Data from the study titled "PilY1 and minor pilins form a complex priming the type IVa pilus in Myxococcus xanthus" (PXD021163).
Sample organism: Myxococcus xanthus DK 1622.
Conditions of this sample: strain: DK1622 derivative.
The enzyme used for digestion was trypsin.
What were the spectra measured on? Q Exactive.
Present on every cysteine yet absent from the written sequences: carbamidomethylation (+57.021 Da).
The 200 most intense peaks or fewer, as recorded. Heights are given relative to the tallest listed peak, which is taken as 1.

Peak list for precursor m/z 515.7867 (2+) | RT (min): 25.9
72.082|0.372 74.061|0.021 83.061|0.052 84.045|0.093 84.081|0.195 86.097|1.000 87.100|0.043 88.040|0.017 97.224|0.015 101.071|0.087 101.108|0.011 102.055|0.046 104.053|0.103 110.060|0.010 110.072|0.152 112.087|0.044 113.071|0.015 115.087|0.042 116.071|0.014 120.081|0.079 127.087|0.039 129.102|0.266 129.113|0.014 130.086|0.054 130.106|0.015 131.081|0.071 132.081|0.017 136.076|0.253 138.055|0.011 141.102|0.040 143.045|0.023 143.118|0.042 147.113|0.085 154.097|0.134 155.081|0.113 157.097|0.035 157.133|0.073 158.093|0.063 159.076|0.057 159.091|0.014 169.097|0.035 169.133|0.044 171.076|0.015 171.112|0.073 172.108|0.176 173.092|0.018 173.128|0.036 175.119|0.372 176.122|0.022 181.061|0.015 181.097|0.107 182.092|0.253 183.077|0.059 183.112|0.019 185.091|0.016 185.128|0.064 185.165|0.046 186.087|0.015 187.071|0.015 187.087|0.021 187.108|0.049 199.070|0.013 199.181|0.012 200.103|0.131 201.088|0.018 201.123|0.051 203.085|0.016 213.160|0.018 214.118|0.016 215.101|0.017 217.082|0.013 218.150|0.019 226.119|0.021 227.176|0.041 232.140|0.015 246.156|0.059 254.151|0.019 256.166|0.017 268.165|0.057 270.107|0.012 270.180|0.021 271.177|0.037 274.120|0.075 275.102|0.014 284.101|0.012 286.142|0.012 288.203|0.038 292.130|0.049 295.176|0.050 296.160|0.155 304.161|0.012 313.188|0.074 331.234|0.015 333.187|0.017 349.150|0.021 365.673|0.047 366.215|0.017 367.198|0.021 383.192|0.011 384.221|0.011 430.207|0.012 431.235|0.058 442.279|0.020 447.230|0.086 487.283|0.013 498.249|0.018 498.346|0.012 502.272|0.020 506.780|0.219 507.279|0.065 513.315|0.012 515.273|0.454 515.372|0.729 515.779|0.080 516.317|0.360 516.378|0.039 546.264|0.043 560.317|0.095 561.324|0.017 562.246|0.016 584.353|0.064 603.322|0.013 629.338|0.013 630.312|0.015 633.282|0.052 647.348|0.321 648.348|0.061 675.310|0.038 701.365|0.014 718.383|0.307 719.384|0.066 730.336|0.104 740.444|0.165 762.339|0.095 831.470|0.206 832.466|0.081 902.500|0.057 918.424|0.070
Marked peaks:
175.12 → y1+ +R
333.19 → y3+ +AS
447.23 → y4+ +N
560.32 → y5+ +L
647.35 → y6+ +S
718.38 → y7+ +A
831.47 → y8+ +L
902.50 → y9+ +A
200.10 → b2+ +QA
313.19 → b3+ +L
384.22 → b4+ +A
158.09 → y1-NH3+
430.21 → y4-NH3+
629.34 → y6-H2O+
701.37 → y7-NH3+
182.09 → b2-H2O+
183.08 → b2-NH3+
295.18 → b3-H2O+
296.16 → b3-NH3+
366.22 → b4-H2O+
367.20 → b4-NH3+
101.07 → a1+
172.11 → a2+
506.78 → prec-H2O++
131.08 → int(AS-CO)
157.13 → int(AL-CO)
159.08 → int(AS)
173.13 → int(SL-CO)
183.11 → int(SL-H2O)
185.13 → int(AL)
186.09 → int(NA)
201.12 → int(SL)
256.17 → int(ALA)
84.05 → imm Q-NH3
86.10 → imm L/I
112.09 → imm R-NH3
129.11 → imm R
87.10 → imm L/I 13C
176.12 → y1+ 13C
507.28 → prec-H2O++ 13C
561.32 → y5+ 13C
648.35 → y6+ 13C
719.38 → y7+ 13C
832.47 → y8+ 13C
Sequence: QALASLNASR
Chance of being right: 98%
Molecular formula: C42H75N15O15; Precursor error: +2.1 ppm; Source protein: Efflux transporter, RND family, MFP subunit (MXAN_4175, Q1D4S3); Measured neutral mass: 1029.559 Da